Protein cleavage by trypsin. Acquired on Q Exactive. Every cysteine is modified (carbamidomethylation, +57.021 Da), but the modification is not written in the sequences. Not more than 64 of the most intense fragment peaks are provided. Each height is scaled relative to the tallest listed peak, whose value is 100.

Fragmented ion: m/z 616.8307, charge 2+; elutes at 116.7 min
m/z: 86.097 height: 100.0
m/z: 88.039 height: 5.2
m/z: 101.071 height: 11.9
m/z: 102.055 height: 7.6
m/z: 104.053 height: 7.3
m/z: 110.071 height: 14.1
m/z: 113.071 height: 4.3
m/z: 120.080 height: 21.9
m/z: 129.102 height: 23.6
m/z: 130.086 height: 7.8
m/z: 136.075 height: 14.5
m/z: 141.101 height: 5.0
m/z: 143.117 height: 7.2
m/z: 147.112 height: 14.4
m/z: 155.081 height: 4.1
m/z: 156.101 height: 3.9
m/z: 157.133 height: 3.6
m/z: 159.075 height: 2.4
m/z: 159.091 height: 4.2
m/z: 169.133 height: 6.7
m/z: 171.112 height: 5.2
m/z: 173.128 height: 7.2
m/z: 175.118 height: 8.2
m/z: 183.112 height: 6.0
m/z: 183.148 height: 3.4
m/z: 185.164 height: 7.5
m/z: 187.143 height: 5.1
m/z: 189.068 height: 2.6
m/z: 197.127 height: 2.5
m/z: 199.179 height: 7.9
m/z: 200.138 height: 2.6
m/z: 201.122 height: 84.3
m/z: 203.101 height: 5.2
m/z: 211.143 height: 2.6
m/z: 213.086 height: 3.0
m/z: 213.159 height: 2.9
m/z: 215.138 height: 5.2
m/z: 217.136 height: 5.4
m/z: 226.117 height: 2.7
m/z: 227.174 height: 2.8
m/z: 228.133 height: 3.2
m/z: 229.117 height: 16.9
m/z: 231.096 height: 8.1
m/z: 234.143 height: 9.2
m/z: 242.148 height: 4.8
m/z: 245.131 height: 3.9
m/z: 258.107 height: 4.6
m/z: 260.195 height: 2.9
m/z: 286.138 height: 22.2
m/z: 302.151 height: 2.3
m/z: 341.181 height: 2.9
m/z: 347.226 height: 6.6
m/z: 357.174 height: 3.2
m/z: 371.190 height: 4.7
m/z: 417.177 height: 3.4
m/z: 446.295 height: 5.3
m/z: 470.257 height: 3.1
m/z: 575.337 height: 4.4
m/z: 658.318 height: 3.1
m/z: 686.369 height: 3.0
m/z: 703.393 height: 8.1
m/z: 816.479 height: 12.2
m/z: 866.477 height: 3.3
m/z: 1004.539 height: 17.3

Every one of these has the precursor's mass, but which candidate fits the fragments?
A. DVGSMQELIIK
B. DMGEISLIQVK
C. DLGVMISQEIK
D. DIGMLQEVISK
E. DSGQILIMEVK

Select D (DIGMLQEVISK).

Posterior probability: 0.99
Ions assigned:
86.10 immonium L/I
201.12 a2
129.10 y1-H2O
286.14 b3
1004.54 y9
229.12 b2
147.11 y1
816.48 y7
101.07 immonium Q
234.14 y2
703.39 y6
130.09 y1-NH3
102.06 immonium E
185.16 internal VI-CO
104.05 immonium M
143.12 internal IG-CO
347.23 y3
217.14 internal ML-CO
446.30 y4
88.04 a1
171.11 internal IG
242.15 internal LQ
371.19 internal LQE
258.11 internal QE
575.34 y5
245.13 internal ML
417.18 b4
357.17 internal QEV
658.32 b6
470.26 internal LQEV
686.37 y6-NH3
213.16 internal VI
189.07 internal GM
302.15 internal IGM